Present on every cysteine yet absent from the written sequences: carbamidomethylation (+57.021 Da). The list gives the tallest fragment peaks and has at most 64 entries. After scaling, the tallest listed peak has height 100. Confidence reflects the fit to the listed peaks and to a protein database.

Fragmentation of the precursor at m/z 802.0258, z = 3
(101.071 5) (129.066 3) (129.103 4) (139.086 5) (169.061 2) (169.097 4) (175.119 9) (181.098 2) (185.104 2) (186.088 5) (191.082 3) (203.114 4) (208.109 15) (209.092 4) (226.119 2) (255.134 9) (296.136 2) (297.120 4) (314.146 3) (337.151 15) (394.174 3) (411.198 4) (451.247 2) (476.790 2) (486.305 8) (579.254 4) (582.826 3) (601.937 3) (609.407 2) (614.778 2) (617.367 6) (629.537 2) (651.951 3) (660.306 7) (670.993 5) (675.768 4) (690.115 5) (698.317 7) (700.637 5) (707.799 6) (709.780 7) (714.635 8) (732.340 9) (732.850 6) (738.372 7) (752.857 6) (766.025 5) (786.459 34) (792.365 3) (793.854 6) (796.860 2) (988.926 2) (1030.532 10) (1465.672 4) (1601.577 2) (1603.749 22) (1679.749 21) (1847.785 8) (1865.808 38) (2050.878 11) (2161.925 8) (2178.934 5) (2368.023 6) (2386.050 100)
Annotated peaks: {"a1": 101.07, "y1": 175.12, "internal QG": 186.09, "b2-H2O": 208.11, "b2-NH3": 209.09, "b2": 226.12, "internal QGQ": 314.15, "b3-NH3": 337.15, "b4-NH3": 394.17, "b4": 411.20, "y8(2+)": 451.25, "y4": 486.31, "b6-NH3": 579.25, "y12(2+)": 660.31, "y14(2+)": 732.34, "y7": 786.46, "y15(2+)": 796.86, "y19-NH3(2+)": 988.93, "y9": 1030.53, "b16-NH3": 1601.58, "y16": 1679.75, "y18-H2O": 1847.79, "y18": 1865.81, "y20": 2050.88, "y21-NH3": 2161.93, "y21": 2178.93}
Best hit: QPQGQGESEGSSSDEDGSRPLTR
Est. probability: 0.99
Monoisotopic mass: 2403.0535 Da
Precursor error: +0.9 ppm
Matched intensity: 46%
Cleavages seen: 13 of 22
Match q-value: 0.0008
Measured neutral mass: 2403.056 Da

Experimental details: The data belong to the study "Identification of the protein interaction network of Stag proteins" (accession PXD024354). The sample was prepared from Homo sapiens. The study maps chromatin-bound STAG1 (SA1) interaction partners in HCT116 cells with and without acute auxin-induced RAD21 (cohesin) degradation. SA1 immunoprecipitations from untreated, auxin-treated, control siRNA and SA1 siRNA cells, plus IgG mock pulldowns, were compared by label-free quantification in three biological replicates. Sample details: strain: HCT116 RAD21-mAID-mClover OsTIR1; material: chromatin-bound protein immunoprecipitate. Proteins were proteolysed with trypsin. Mass spectrometer: Q Exactive. Fragment m/z values are singly charged equivalents where a charge could be assigned, and as recorded otherwise.